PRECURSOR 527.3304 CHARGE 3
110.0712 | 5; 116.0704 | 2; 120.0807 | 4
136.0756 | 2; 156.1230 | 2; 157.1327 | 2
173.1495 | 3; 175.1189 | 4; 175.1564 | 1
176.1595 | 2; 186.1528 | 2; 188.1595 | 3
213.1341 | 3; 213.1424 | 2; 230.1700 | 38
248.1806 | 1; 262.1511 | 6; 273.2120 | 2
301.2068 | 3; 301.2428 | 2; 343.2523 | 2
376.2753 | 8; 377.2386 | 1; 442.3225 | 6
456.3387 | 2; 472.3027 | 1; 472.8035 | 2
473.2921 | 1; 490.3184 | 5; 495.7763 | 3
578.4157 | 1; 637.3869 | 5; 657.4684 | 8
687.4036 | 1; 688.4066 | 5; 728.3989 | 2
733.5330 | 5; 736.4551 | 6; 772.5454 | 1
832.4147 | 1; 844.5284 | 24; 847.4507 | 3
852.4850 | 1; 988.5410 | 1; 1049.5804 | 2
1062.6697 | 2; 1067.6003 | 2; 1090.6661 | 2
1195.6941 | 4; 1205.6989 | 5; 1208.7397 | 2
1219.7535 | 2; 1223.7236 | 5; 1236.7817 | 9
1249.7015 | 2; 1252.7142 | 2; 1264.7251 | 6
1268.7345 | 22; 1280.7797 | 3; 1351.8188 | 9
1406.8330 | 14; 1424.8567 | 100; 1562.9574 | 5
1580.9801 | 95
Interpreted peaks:
- y1 +K(+229.16), 376.2753
- y2 +N, 490.3184
- y3 +F, 637.3869
- y4 +V, 736.4551
- y6 +K(+229.16)D, 1208.7397
- b1 +(+229.16)-A, 301.2068
- b4 +AK(+229.16)D, 844.5284
- b5 2+ +V, 472.3027
- b6 +F, 1090.6661
- y2-NH3, 473.2921
- a1, 273.2120
- a6, 1062.6697
- immonium F, 120.0807
- intact tag, 230.1700
What it could be: {"(+229.16)-AAK(+229.16)DVFNK(+229.16)": "90%"}
Formula: C64[13C]12H125N14[15N]3O18 | Calculated mass: 1578.9702 Da | Mass error: -0.5 ppm

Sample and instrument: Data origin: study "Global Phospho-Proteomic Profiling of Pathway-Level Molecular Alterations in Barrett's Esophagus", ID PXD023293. The material is from Homo sapiens. The sample: material: esophageal biopsy; multiplexed: Barrett's esophagus, paired adjacent normal and non-Barrett's control biopsies. Peptides were generated by digestion with trypsin. MS instrument: Q Exactive HF-X. Multiply charged fragments may be listed at their singly charged m/z, since the data were charge-deconvoluted.